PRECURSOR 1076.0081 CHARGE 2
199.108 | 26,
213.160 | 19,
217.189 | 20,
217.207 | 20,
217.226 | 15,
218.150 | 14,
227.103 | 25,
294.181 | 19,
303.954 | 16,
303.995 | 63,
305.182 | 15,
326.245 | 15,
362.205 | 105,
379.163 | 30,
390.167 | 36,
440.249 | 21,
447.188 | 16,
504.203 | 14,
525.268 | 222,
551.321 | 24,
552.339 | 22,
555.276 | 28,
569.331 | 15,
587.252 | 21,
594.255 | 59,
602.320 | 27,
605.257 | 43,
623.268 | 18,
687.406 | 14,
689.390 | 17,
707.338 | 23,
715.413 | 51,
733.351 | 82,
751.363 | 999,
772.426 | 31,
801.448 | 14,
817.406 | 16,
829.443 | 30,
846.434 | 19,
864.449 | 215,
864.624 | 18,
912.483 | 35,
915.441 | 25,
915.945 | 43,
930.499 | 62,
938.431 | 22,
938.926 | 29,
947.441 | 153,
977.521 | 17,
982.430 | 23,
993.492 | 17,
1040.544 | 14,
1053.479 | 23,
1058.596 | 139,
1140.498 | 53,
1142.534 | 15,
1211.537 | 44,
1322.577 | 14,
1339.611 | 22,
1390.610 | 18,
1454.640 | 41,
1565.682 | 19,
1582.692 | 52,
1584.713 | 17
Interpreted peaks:
y2	218.150
b6-H2O	551.321
b6	569.331
y5	594.255
y6	707.338
y17-CH4SO 2+	915.441
y17-CH4SO 2+ isotope	915.945
y17-H2O 2+	938.431
y17-NH3 2+	938.926
y17 2+	947.441
y8	982.430
b10-H2O	993.492
y9	1053.479
y10	1140.498
y11	1211.537
y12-NH3	1322.577
y12	1339.611
y13	1454.640
y14-NH3	1565.682
y14	1582.692
Possible sequences:
1. ASVPTIQDQASAM(ox)QLSQ(deam)C(cam)AK	0.95
PTMs: oxidation on M13, deamidation on Q17 and carbamidomethylation on C18
Formula: C87H147N25O34S2
Theoretical neutral mass: 2149.9984 Da
Intensity explained: 21%
Protein's organism: Bos taurus
Residues whose order the peaks leave open: A1-V3, P4-I6, M13-Q14, S16-C18, A19-K20

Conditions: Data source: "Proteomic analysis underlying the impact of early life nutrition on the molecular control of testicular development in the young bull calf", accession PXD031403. The sample was sourced from Bos taurus. Recorded for this sample: material: testes parenchyma. The sample was digested using trypsin. Fragmentation: HCD; instrument: Q Exactive.